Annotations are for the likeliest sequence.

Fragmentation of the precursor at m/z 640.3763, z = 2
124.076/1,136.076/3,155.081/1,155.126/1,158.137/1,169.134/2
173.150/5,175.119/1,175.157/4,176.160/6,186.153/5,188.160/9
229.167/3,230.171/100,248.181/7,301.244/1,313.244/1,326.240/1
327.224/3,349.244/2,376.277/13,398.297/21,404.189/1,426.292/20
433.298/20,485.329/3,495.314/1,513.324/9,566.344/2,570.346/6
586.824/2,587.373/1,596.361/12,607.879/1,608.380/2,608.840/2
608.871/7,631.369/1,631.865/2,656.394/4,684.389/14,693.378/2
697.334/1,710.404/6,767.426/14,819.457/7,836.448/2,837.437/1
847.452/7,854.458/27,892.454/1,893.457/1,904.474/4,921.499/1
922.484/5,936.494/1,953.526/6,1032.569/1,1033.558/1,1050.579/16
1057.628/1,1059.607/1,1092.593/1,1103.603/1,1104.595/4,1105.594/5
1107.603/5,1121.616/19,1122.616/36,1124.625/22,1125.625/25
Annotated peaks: 376.277 y1+, 433.298 y2+, 596.361 y3+, 710.404 y4+, 767.426 y5+, 854.458 y6+, 953.526 y7+, 327.224 b1+, 426.292 b2+, 513.324 b3+, 570.346 b4+, 684.389 b5+, 847.452 b6+, 904.474 b7+, 693.378 y4-NH3+, 836.448 y6-H2O+, 837.437 y6-NH3+, 936.494 y7-NH3+, 495.314 b3-H2O+, 398.297 a2+, 485.329 a3+, 656.394 a5+, 819.457 a6+, 631.369 precursor-H2O++, 631.865 precursor-NH3++, 136.076 immonium Y, 230.171 intact tag
First choice: (+229.16)-PVSGNYGK(+229.16)
Assignment confidence: high
Modified residues: a TMT 6/10/11-plex tag on the N-terminus and a TMT 6/10/11-plex tag on K8; Mass error: +3.3 ppm; Share of listed intensity explained: 59%; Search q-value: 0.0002; Protein match: Eukaryotic translation initiation factor 3 subunit C (Eif3c, Q8R1B4); Precursor neutral mass: 1278.738 Da

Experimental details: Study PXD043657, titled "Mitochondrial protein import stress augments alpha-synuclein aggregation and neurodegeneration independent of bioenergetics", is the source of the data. The material is from Mus musculus. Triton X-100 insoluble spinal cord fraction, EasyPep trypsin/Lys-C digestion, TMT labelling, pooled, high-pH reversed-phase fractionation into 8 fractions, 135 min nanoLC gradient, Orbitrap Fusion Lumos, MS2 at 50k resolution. Recorded for this sample: material: spinal cord, Triton X-100 insoluble fraction; extract: 0.5% Triton X-100 insoluble fraction. The proteins were cleaved with trypsin. The mass spectrometer was Orbitrap Fusion Lumos.